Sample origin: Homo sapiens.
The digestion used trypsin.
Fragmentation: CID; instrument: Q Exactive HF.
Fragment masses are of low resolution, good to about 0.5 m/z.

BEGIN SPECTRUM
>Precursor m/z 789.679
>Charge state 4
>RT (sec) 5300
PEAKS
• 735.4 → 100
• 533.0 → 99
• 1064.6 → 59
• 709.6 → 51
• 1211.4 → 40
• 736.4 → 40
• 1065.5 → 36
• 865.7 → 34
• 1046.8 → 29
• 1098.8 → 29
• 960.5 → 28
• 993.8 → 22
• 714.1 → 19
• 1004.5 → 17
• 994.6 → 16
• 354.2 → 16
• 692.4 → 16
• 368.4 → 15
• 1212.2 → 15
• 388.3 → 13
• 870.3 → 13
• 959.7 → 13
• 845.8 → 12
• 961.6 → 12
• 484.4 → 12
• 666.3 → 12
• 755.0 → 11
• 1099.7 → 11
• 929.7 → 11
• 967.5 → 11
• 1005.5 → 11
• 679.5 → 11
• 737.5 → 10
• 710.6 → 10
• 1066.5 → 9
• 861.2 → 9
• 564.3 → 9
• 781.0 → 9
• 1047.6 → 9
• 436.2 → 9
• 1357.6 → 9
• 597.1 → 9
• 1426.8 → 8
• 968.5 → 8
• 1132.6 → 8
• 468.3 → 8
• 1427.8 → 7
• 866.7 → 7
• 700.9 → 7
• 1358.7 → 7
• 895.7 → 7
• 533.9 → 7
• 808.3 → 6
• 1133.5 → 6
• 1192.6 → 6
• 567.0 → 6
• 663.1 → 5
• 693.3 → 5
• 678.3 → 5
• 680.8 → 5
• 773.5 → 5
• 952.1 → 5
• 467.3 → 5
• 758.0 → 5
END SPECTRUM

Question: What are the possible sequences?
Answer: (+42.01)-M(+15.99)LK(+304.21)PQPLQQPSQPQQPPPTQQAVAR, 99%

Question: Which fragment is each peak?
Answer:
- 735.4: b3
- 533.0: y10^2
- 1064.6: y10
- 709.6: y13^2
- 1211.4: y22^2
- 736.4: b3 13C
- 1065.5: y10 13C
- 865.7: y16^2
- 1046.8: b15^2
- 1098.8: y20^2
- 960.5: b5
- 993.8: y18^2
- 714.1: b9^2
- 368.4: b3^2
- 870.3: y8 or b12^2
- 961.6: b5 13C
- 484.4: y9^2
- 929.7: y17^2
- 967.5: y9
- 861.2: b12-H2O^2
- 597.1: y11^2
- 1426.8: b9
- 968.5: y9 13C
- 1427.8: b9 13C
- 1192.6: y11
- 952.1: y23^3

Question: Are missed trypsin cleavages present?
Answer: None were missed.

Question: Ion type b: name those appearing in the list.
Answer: b3, b5, b9 and b15.

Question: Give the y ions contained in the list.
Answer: y9, y10, y11, y13, y16, y17, y18, y20, y22 and y23.